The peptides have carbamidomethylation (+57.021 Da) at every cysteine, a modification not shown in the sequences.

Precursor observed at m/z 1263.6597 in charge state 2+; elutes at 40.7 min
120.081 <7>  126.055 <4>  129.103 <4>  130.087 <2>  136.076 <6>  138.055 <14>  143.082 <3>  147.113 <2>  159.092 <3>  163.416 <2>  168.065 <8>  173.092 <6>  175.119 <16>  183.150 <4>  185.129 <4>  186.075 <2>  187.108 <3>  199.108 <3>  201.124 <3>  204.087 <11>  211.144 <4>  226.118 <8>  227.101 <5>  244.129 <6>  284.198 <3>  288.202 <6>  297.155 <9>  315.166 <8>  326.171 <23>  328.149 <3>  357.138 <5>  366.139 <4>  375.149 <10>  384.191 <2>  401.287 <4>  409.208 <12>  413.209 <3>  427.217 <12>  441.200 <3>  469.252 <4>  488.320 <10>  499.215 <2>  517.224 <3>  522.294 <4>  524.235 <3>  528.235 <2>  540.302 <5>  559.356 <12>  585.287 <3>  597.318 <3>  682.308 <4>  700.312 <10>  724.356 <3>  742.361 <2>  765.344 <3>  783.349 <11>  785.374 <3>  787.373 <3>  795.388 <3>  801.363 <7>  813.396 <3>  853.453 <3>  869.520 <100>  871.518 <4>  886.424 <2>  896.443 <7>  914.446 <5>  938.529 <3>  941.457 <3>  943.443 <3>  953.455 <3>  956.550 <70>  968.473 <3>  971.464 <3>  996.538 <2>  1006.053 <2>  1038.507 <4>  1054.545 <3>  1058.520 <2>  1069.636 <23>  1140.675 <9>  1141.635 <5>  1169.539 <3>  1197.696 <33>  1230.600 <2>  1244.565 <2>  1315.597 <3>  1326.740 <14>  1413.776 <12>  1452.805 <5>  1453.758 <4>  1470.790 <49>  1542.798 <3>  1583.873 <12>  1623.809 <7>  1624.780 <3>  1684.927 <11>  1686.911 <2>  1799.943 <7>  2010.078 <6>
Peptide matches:
  [+43.0058]-VTASDPLDTLGSEGALSPGGVASLLR (0.80)
  anything else (0.20)
Identified fragments: b1 143.082; internal TA 173.092; y1 175.119; internal PL-CO 183.150; internal AL 185.129; internal LS 201.124; internal PL 211.144; b2-H2O 226.118; b2 244.129; y2 288.202; b3-H2O 297.155; b3 315.166; internal DPL 326.171; internal TASD 375.149; b4-H2O 384.191; y3 401.287; internal PLDT 427.217; internal DPLD 441.200; y4 488.320; b5-H2O 499.215; b5 517.224; internal PLDTL 540.302; y5 559.356; y9 869.520; b9 943.443; y10 956.550; y21-H2O²⁺ 996.538; b10-H2O 1038.507; y22-NH3²⁺ 1054.545; y11 1069.636; y12 1140.675; y13 1197.696; y14 1326.740; y15 1413.776; y16-NH3 1453.758; y16 1470.790; y17 1583.873; y18 1684.927; y19 1799.943; y21 2010.078

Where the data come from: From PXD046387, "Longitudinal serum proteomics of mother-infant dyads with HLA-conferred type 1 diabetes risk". The sample under study is from Homo sapiens. The proteins had been digested by trypsin. Peptides were fragmented with HCD and the spectra were recorded on Q Exactive HF.